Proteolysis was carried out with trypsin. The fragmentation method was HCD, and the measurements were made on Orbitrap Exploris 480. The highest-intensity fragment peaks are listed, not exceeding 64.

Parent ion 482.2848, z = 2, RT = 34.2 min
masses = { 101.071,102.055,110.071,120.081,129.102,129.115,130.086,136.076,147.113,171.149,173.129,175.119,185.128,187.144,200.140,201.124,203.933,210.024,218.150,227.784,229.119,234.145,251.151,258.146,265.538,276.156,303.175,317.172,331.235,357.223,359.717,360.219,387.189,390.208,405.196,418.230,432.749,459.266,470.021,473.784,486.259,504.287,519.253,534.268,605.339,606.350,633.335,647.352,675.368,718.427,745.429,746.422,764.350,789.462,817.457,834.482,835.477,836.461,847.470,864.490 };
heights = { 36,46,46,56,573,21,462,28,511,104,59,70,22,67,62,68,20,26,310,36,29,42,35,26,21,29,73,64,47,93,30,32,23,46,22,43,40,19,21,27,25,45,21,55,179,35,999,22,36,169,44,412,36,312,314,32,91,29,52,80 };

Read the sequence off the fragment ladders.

The precursor ion at m/z 482.2848 carries charge 2+, so its neutral mass is 962.555 Da.

Take water plus a proton (19.018) as the start and read the y series from the C-terminus:
y1 147.113: +128.095 = K
y2 218.150: +71.037 = A
y3 331.235: +113.085 = L/I
y? 864.490: +533.255 = residues left unassigned
Delta (MH+ - last y): 99.07 = V

The b-ion series, read from the N-terminus, with a start of 1.007 (one proton):
b2 201.124: +200.117 = a mass that would fit L/I + S, or T + V
b3 357.223: +156.099 = R
b4 504.287: +147.064 = F
b5 633.335: +129.048 = E
b6 746.422: +113.087 = L/I
b7 817.457: +71.035 = A
Going from the last b ion to the whole peptide (MH+ minus water): 128.09 = K

The complement of y 864.490 lies 101.04 from b 201.124: T

Result: VTRFEIAK, 962.555 Da (calculated). The masses do not tell L from I, so that choice is not read from the ladders.

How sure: 99%
Peak identities: 147.113 (y1), 218.150 (y2), 331.235 (y3), 864.490 (y7), 432.749 (y7(2+)), 201.124 (b2), 357.223 (b3), 504.287 (b4), 633.335 (b5), 317.172 (b5(2+)), 746.422 (b6), 817.457 (b7), 129.102 (y1-H2O), 130.086 (y1-NH3), 200.140 (y2-H2O), 745.429 (y6-H2O), 847.470 (y7-NH3), 173.129 (a2), 605.339 (a5), 718.427 (a6), 789.462 (a7), 185.128 (internal-IA), 534.268 (internal-TRFE), 102.055 (immonium E), 120.081 (immonium F), 129.115 (immonium R)